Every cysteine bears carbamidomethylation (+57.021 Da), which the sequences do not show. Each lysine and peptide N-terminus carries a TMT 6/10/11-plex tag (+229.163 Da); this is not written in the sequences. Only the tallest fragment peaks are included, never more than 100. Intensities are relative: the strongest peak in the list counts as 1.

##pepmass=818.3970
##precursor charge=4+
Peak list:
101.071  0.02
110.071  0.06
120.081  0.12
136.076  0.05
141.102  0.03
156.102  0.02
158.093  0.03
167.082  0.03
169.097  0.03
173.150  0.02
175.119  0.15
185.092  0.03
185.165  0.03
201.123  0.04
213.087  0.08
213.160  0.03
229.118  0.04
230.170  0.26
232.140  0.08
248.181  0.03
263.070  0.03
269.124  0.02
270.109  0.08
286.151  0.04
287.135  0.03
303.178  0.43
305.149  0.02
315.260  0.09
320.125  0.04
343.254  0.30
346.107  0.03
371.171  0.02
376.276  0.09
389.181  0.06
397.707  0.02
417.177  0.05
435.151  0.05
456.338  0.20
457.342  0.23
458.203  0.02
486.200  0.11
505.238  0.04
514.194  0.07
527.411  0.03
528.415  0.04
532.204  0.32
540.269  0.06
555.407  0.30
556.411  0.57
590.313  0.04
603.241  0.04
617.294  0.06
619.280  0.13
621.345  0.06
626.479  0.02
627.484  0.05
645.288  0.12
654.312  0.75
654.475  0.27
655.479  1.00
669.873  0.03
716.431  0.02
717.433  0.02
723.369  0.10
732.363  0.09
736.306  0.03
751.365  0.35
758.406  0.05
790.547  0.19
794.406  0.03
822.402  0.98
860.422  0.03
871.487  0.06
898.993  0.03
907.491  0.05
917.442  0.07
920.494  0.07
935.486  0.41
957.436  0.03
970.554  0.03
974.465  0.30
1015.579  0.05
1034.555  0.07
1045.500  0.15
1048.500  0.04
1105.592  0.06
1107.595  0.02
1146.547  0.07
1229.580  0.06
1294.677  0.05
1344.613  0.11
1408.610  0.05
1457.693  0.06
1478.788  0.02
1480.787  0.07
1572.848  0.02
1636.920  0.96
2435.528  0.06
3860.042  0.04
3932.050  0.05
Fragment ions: 101.071 = imm Q | 120.081 = imm F | 136.076 = imm Y | 158.093 = y1-NH3 | 175.119 = y1 | 230.170 = whole tag | 270.109 = PDG internal | 286.151 = y2-NH3 | 287.135 = TAGG internal | 303.178 = y2 | 320.125 = DGF internal | 417.177 = PDGF internal | 435.151 = DGFD internal | 505.238 = y4 | 532.204 = PDGFD internal | 540.269 = b2 | 590.313 = b3-CH4SO | 619.280 = y5 | 645.288 = PDGFDI internal | 654.312 = b3 | 723.369 = a4 | 732.363 = y6 | 751.365 = b4 | 758.406 = b5-CH4SO | 794.406 = a5 | 822.402 = b5 | 860.422 = y7 | 871.487 = b6-CH4SO | 907.491 = a6 | 917.442 = y8 | 935.486 = b6 | 957.436 = y9-NH3 | 970.554 = b7-CH4SO | 974.465 = y9 | 1034.555 = b7 | 1045.500 = y10 | 1105.592 = b8 | 1146.547 = y11 | 1229.580 = y12-CH4SO | 1344.613 = y13-CH4SO | 1408.610 = y13 | 1457.693 = y14-CH4SO
Match: YM[Oxidation]NPAIVAPDGFDIIDM[Oxidation]TAGGQINSDQR
Conf.: 99%
Modifications: oxidation on M2 and oxidation on M17
Calculated mass: 3269.5536 Da
Cleavages seen: 18 of 27
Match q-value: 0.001
Source protein: Ras GTPase-activating-like protein IQGAP2 (IQGAP2, Q13576)
Position in protein: 1108-1135
Neutral mass: 3269.559 Da
Residues the ladder does not order: Y1-M2, P9-I15, D16-M17, S25-D26

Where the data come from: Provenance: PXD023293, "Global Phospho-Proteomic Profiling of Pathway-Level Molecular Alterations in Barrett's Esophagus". The sample is from Homo sapiens. Protein cleavage by trypsin. The instrument in this experiment was Q Exactive HF-X. The peak lists were processed by MaxQuant, which moves fragments of known charge to their 1+ m/z.